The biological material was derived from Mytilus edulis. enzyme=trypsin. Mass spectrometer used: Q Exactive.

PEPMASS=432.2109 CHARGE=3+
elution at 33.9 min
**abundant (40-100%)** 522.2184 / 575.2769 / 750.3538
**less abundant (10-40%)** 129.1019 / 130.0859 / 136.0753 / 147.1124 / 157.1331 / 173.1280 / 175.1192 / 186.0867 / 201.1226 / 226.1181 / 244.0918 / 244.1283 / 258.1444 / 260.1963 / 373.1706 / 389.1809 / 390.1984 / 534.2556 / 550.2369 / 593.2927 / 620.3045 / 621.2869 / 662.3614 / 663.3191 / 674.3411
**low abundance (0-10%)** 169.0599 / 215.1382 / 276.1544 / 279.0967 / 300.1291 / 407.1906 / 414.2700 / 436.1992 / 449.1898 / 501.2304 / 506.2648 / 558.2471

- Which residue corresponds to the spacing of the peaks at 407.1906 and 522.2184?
  Between the peaks lies a gap of 115.0278, matching aspartate (D), for which the residue mass is 115.0269.

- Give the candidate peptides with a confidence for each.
  DKYDVVGQNEK
Confidence: 0.90

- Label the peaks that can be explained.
  m/z 129.1019: y(1)-H2O
m/z 130.0859: y(1)-NH3
m/z 136.0753: Y immonium
m/z 147.1124: y(1)
m/z 186.0867: internal GQ
m/z 226.1181: b(2)-H2O
m/z 244.0918: internal NE
m/z 244.1283: b(2)
m/z 258.1444: y(2)-H2O
m/z 276.1544: y(2)
m/z 279.0967: internal YD
m/z 300.1291: internal GQN
m/z 373.1706: y(3)-NH3
m/z 389.1809: b(3)-H2O
m/z 390.1984: y(3)
m/z 407.1906: b(3)
m/z 501.2304: y(4)-NH3
m/z 522.2184: b(4)
m/z 558.2471: y(5)-NH3
m/z 575.2769: y(5)
m/z 593.2927: a(5)
m/z 621.2869: b(5)
m/z 674.3411: y(6)

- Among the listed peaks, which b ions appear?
  b2, b3, b4 and b5.

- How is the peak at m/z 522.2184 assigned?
  Peak m/z 522.2184 -> b(4): the first 4 residues (DKYD), charge 1+.